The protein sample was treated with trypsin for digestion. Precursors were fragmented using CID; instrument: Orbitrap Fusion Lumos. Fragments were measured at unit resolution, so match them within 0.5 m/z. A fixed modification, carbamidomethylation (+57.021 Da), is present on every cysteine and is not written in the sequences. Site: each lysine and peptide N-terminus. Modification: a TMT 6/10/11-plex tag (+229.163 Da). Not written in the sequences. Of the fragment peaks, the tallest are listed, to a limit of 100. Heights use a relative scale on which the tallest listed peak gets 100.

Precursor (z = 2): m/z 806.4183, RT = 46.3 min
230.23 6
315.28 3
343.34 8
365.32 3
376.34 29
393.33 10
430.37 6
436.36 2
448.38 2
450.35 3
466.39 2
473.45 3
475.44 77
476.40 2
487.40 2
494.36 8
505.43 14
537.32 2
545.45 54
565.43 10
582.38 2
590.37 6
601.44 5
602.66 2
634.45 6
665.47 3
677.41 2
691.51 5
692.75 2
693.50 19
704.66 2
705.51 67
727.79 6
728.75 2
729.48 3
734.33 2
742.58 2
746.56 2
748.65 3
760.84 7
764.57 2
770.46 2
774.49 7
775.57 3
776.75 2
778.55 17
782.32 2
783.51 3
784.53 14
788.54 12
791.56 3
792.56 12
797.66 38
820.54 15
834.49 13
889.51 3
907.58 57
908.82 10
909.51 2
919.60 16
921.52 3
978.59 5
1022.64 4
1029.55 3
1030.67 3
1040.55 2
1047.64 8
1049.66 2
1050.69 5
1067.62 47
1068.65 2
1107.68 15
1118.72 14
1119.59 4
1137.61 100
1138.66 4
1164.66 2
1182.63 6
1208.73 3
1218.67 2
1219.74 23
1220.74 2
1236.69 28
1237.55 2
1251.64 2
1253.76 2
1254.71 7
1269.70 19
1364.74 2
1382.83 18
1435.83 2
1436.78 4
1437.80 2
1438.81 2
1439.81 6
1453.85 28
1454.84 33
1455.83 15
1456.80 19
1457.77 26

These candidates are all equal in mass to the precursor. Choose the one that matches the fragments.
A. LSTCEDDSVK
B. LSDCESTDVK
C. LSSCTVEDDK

Option B.

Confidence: 0.99
Ions assigned: a1 at 315.28, b1 at 343.34, y1 at 376.34, b2 at 430.37, y2 at 475.44, y2 iso1 at 476.40, b3 at 545.45, y3 at 590.37, a4 at 677.41, y4 at 691.51, b4 at 705.51, y5 at 778.55, p-18(2+) at 797.66, b5 at 834.49, y6-18 at 889.51, y6 at 907.58, b6 at 921.52, b7 at 1022.64, y7-18 at 1049.66, y7-17 at 1050.69, y7 at 1067.62, y7 iso1 at 1068.65, b8 at 1137.61, b8 iso1 at 1138.66, y8-18 at 1164.66, y8 at 1182.63, a9 at 1208.73, b9-18 at 1218.67, b9 at 1236.69, b9 iso1 at 1237.55, y9-18 at 1251.64, y9 at 1269.70